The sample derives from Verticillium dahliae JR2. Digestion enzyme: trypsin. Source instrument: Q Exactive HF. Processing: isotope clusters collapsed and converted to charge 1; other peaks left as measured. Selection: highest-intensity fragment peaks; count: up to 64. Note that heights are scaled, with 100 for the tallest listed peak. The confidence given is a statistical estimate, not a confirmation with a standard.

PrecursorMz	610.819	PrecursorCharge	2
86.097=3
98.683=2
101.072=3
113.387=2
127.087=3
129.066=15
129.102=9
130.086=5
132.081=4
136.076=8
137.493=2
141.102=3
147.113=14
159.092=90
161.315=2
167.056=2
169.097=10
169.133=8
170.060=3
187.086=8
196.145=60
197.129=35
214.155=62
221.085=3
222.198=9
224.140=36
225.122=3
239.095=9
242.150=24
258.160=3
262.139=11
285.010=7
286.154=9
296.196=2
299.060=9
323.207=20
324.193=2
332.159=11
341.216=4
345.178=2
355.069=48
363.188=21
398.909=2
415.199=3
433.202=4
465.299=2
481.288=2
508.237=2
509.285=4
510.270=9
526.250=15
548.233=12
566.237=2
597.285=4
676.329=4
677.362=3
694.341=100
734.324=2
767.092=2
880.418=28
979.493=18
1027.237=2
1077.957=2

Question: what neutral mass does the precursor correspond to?
Evaluating 2 × (m/z − 1.00728) gives 1219.623 Da.

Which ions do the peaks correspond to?
147.113 y1 +K, 262.139 y2 +D, 363.188 y3 +T, 526.250 y4 +Y, 597.285 y5 +A, 694.341 y6 +P, 880.418 y7 +W, 979.493 y8 +V, 242.150 b2 +QI, 341.216 b3 +V, 129.102 y1-H2O, 130.086 y1-NH3, 345.178 y3-H2O, 508.237 y4-H2O, 676.329 y6-H2O, 224.140 b2-H2O, 225.122 b2-NH3, 323.207 b3-H2O, 324.193 b3-NH3, 509.285 b4-H2O, 510.270 b4-NH3, 101.072 a1, 214.155 a2, 141.102 int PA-CO, 169.097 int PA, 258.160 int VW-CO, 286.154 int VW, 332.159 int PAY, 548.233 int PAYTD, 86.097 imm L/I, 136.076 imm Y, 159.092 imm W

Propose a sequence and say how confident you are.
1. QIVWPAYTDK | 99%